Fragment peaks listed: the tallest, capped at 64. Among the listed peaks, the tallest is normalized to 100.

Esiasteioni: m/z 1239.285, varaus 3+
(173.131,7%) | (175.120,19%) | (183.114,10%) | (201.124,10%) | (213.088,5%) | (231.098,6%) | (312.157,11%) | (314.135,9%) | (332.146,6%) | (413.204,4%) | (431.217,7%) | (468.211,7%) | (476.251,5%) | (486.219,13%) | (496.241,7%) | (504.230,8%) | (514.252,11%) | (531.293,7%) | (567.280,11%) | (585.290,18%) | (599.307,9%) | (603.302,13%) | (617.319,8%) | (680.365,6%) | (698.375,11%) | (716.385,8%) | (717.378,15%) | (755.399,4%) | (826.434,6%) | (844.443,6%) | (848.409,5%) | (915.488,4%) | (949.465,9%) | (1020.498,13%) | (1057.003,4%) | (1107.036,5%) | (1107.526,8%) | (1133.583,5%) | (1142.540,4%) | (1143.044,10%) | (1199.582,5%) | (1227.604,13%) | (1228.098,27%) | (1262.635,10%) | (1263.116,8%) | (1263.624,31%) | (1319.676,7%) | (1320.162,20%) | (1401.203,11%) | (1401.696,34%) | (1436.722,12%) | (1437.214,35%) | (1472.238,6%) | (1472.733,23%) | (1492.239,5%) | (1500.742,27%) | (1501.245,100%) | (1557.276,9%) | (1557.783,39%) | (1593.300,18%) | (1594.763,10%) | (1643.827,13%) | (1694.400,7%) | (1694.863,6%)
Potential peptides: {"VTETTALGAAYLAGLATGFWKSEDEIATMWQLDR": "99%"}
Chemical formula: C167H255N41O53S | Monoisotopic mass: 3714.8240 Da | Explained intensity: 58% | Bond coverage: 19 of 33 | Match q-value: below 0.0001 | Protein's organism: Nitratidesulfovibrio vulgaris | Measured neutral mass: 3714.833 Da | Residues the ladder does not order: V1-T2, E3-T4, T5-A6, Y11-L12, A13-G14, T17-D24, Q31-D33
Fragment assignments: y1 (175.120), y4 (531.293), y5 (717.378), y6 (848.409), y7 (949.465), y8 (1020.498), y9 (1133.583), y10 (1262.635), y18++ (1107.036), y19++ (1142.540), y22++ (1263.116), y24++ (1401.203), y25++ (1436.722), y26++ (1472.238), y27++ (1500.742), y28++ (1557.276), b2 (201.124), b4 (431.217), b6 (603.302), b7 (716.385), b9 (844.443), b10 (915.488), b14 (1319.676), b24++ (1227.604), b30++ (1593.300), y27-NH3++ (1492.239), b2-H2O (183.114), b3-H2O (312.157), b4-H2O (413.204), b5-H2O (514.252), b6-H2O (585.290), b7-H2O (698.375), b8-H2O (755.399), b9-H2O (826.434), a2 (173.131), internal TE-H2O (213.088), internal TE (231.098), internal TET-H2O (314.135), internal TET (332.146), y19++ isotope (1143.044), b24++ isotope (1228.098), y24++ isotope (1401.696), y25++ isotope (1437.214)

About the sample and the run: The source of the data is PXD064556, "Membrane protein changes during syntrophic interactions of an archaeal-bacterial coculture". The study's record names Nitratidesulfovibrio vulgaris str. Hildenborough and Methanococcus maripaludis S2. Experimental condition: material: whole cells; medium: CCMA medium, anaerobic, 37 °C; time: stationary phase. Enzymatic digestion was performed using trypsin. Fragment spectra were generated by HCD and measured on Orbitrap Exploris 480.